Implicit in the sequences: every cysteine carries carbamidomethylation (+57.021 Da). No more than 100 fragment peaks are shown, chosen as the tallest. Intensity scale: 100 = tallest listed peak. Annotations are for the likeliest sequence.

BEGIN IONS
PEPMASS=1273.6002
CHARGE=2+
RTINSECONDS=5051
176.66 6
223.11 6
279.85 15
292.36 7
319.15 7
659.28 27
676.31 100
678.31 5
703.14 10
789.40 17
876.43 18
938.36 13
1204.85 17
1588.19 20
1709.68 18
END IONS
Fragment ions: y6 676.31, y7 789.40, y8 876.43, b8 938.36, y6-NH3 659.28, a2 223.11
Possible sequences:
1. SYDEDTNLTIEYLLSLPTCNGK [60%]
2. other [40%]

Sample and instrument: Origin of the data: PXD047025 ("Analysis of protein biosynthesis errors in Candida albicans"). organism=Candida albicans. Protein cleavage by trypsin. The mass spectrometer used for acquisition was Q Exactive.